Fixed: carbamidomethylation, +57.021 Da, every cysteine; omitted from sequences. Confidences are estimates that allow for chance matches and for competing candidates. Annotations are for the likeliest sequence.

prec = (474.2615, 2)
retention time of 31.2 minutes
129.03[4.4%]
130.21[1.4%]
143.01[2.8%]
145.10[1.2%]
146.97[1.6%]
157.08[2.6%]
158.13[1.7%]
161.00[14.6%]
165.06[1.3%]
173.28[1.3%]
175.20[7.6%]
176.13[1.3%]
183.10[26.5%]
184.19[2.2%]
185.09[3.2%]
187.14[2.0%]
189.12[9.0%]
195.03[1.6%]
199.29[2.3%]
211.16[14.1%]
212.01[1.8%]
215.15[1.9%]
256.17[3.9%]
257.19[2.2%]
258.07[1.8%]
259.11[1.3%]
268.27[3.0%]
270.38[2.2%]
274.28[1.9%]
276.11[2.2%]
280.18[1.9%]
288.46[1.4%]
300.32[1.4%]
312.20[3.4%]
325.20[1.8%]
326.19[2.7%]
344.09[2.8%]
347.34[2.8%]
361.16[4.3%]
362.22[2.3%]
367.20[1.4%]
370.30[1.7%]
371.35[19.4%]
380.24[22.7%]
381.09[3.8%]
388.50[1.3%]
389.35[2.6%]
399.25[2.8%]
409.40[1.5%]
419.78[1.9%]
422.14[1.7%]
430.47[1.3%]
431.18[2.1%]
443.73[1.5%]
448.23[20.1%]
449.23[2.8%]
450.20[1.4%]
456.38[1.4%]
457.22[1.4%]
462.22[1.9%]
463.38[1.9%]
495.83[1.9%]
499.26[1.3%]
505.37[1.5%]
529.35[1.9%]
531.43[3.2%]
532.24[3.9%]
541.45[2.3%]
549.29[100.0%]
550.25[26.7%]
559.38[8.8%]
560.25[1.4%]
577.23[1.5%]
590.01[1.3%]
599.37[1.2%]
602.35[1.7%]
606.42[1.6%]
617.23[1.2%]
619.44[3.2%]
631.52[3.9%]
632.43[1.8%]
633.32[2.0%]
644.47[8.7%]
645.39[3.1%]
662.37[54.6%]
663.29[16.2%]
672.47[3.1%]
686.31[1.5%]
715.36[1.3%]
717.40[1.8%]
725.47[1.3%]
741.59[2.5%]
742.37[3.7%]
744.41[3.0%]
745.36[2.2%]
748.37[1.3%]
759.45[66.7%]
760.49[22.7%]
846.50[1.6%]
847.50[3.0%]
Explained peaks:
ion	m/z
y1-H2O	157.08
a2	161.00
y1	175.20
b2	189.12
y2-H2O	256.17
y3-NH3	344.09
y3	361.16
y7^2	380.24
b4	399.25
y4-NH3	431.18
y4	448.23
y4 iso1	449.23
y5-NH3	532.24
y5	549.29
y5 iso1	550.25
a6	559.38
y6	662.37
y6 iso1	663.29
y7-NH3	742.37
y7	759.45
y7 iso1	760.49
Plausible peptides:
1) TSPLTSSVR	secure, 99%
Precursor error: +0.1 ppm
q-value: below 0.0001
Neutral mass: 946.508 Da

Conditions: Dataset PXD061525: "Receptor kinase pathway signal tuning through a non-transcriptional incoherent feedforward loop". The sample was sourced from Arabidopsis thaliana. The study asks how CLE45 peptide signalling through the receptor kinase BAM3 regulates its downstream effector MAKR5 in Arabidopsis vascular development. MAKR5-GFP was immunoprecipitated from wild-type or bam3-2 backgrounds after mock or CLE45 treatment in three experiments (roots, seedlings, VISUAL-assay cotyledons). Interactors and MAKR5 phosphorylation were analysed by LC-MS/MS. Proteins were proteolysed with trypsin. The instrument used was Orbitrap Fusion. Fragment tolerance: 0.5 m/z.